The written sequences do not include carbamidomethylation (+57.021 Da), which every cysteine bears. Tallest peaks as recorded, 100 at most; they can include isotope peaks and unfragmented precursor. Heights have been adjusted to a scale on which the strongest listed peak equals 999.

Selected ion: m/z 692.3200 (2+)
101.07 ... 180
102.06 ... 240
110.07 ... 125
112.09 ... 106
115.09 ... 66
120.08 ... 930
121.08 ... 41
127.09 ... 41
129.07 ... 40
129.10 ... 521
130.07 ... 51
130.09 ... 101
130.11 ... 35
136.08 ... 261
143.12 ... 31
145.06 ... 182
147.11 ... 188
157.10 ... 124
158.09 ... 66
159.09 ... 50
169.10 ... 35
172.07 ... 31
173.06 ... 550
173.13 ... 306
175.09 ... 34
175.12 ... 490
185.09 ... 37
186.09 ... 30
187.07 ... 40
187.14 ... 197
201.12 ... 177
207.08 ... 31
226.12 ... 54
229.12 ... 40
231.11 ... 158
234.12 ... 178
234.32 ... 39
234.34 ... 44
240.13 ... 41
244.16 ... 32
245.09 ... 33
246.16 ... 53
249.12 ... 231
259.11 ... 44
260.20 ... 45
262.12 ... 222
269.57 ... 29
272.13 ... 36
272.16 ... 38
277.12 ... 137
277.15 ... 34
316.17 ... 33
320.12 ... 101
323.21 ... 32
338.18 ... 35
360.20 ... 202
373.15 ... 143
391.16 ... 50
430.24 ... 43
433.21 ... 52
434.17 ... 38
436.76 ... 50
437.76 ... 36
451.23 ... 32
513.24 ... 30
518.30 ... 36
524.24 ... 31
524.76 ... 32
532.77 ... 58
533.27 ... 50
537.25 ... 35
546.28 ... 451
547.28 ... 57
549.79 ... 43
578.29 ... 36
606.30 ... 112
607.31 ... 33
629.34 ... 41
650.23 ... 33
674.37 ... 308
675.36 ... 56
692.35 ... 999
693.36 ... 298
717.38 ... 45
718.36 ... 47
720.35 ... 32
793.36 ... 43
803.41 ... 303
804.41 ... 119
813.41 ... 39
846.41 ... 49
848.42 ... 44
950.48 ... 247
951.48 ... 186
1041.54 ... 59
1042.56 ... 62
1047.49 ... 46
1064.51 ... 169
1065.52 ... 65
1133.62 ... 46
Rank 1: (+43.01)-EFNFEKWNAR
Confidence: very likely, 90%
Organism: Homo sapiens; Order not fixed by the main ion series: none
Explained peaks: 102.06 is Imm-E, 112.09 is Imm-R-NH3, 120.08 is Imm-F, 121.08 is Imm-F isotope, 145.06 is a_1, 158.09 is y_1-NH3, 159.09 is Imm-W, 173.06 is b_1, 175.12 is y_1, 234.12 is FN-CO internal, 246.16 is y_2, 249.12 is FE-CO internal, 259.11 is FE-H2O internal, 262.12 is FN internal, 277.12 is FE internal, 320.12 is b_2, 360.20 is y_3, 373.15 is NFE-H2O internal, 391.16 is NFE internal, 434.17 is b_3, 532.77 is y_8++, 533.27 is y_8++ isotope, 546.28 is y_4, 547.28 is y_4 isotope, 606.30 is y_9++, 674.37 is y_5, 803.41 is y_6, 804.41 is y_6 isotope, 950.48 is y_7, 951.48 is y_7 isotope, 1047.49 is y_8-NH3, 1064.51 is y_8, 1065.52 is y_8 isotope

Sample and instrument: The specimen is from Homo sapiens. Conditions of this sample: material: lung tissue; clinical group: lung squamous cell carcinoma tumor; method: label-free LC-MS/MS, Q Exactive, basic reversed-phase fractionation; fraction: bRPLC fraction 07. Proteins were cut into peptides with trypsin. The fragments were produced by HCD.